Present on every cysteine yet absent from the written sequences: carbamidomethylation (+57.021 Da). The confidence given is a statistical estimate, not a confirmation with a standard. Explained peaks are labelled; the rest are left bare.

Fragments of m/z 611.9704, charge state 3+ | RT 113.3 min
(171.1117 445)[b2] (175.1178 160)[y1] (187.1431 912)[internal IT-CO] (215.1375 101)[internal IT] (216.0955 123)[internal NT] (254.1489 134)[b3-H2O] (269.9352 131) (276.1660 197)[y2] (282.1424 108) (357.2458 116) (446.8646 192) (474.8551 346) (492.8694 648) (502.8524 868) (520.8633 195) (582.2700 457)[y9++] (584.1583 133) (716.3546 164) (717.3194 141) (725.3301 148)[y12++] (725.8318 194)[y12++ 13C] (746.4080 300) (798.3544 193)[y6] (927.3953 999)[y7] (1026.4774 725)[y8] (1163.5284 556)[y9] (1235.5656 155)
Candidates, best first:
1) GITINTAHVEYETETR (confidence 99%)
Elemental formula: C78H124N22O29; Calculated mass: 1832.8905 Da; Share of listed intensity explained: 60%; Backbone bonds with an ion: 8 of 15; Precursor neutral mass: 1832.889 Da; Order taken from the database: G1-I2, T3-I4, N5-A7, Y11-E14

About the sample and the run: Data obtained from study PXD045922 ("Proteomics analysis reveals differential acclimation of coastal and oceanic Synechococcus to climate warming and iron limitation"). Recorded for this sample: organism: Synechococcus sp; material: cells; medium: Aquil synthetic seawater. The proteins underwent trypsin digestion. Recorded on Q Exactive.